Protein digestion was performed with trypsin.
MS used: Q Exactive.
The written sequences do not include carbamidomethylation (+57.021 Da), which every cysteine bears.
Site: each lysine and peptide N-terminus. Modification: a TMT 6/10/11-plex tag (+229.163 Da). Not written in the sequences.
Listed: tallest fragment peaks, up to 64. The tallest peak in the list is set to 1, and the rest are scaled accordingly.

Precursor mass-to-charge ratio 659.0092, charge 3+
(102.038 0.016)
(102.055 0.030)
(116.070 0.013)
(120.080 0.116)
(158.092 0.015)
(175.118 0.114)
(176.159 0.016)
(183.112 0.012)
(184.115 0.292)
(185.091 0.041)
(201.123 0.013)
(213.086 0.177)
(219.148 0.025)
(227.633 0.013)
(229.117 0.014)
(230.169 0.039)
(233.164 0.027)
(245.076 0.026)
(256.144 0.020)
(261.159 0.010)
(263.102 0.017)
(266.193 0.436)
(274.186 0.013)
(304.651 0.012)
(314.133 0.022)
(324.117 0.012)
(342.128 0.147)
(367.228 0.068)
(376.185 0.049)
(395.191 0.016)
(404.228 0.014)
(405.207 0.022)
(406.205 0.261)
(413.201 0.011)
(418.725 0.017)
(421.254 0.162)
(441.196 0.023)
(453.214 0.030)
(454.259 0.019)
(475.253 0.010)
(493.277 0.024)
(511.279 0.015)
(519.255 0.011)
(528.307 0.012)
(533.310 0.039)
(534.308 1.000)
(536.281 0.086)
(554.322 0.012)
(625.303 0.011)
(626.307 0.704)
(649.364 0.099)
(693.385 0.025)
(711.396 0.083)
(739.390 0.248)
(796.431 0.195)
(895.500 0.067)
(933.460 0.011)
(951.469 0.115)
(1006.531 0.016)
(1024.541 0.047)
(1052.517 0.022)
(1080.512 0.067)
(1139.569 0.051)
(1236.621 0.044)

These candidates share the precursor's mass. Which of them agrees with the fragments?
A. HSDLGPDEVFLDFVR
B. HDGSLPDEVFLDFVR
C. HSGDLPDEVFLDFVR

C, peptide HSGDLPDEVFLDFVR.

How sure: 99%
Explained peaks:
m/z 626.307: b4
m/z 184.115: b1++
m/z 739.390: b5
m/z 796.431: y6
m/z 213.086: int(PD)
m/z 421.254: y3
m/z 342.128: int(PDE)
m/z 120.080: imm F
m/z 951.469: b7
m/z 175.118: y1
m/z 649.364: y5
m/z 536.281: y4
m/z 711.396: a5
m/z 367.228: b1
m/z 895.500: y7
m/z 1080.512: b8
m/z 1139.569: y9
m/z 376.185: int(EVF)
m/z 1024.541: y8
m/z 1236.621: y10
m/z 185.091: int(PD-CO)
m/z 230.169: intact tag
m/z 102.055: imm E
m/z 233.164: int(FL-CO)
m/z 245.076: int(DE)
m/z 441.196: int(DLPD)
m/z 1052.517: a8
m/z 256.144: b3++
m/z 454.259: b2
m/z 418.725: b6++
m/z 263.102: int(DF)
m/z 1006.531: y8-H2O
m/z 158.092: y1-NH3
m/z 511.279: b3
m/z 229.117: int(DL)
m/z 404.228: y3-NH3
m/z 274.186: y2
m/z 227.633: b2++
m/z 201.123: int(DL-CO)
m/z 324.117: int(PDE-H2O)
m/z 304.651: b4-H2O++
m/z 519.255: y4-NH3
m/z 933.460: b7-H2O
m/z 261.159: int(FL)
m/z 475.253: int(VFLD)